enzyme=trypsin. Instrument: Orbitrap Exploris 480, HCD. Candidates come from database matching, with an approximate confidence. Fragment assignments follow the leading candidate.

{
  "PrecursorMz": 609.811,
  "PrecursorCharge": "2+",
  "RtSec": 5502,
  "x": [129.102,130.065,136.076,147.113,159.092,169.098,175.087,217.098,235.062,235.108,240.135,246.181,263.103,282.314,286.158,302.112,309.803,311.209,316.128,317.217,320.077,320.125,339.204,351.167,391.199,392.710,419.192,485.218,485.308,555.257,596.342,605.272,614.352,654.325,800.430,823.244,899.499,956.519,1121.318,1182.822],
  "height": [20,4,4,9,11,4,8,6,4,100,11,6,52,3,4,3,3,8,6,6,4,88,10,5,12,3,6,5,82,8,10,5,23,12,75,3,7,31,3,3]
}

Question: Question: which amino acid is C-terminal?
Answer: Lysine, K.

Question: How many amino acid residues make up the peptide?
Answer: A total of 11 residues.

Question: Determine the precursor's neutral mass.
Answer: 1217.607 Da, from (m/z − 1.00728) × 2.

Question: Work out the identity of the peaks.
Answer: 147.113 -> y1 +K | 246.181 -> y2 +V | 317.217 -> y3 +A | 485.308 -> y5 +PA | 614.352 -> y6 +E | 800.430 -> y7 +W | 899.499 -> y8 +V | 956.519 -> y9 +G | 263.103 -> b2 +DF | 320.125 -> b3 +G | 419.192 -> b4 +V | 605.272 -> b5 +W | 129.102 -> y1-18 | 596.342 -> y6-18 | 302.112 -> b3-18 | 235.108 -> a2 | 391.199 -> a4 | 169.098 -> int. PA | 240.135 -> int. PAA | 316.128 -> int. WE | 339.204 -> int. PAAV | 159.092 -> Imm-W

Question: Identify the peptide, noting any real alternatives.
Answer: DFGVWEPAAVK (very strong)

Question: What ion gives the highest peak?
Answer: The identity of the m/z 235.108 peak is a2: the first 2 residues (DF), charge 1+, minus CO.

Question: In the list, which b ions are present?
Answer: b2, b3, b4 and b5.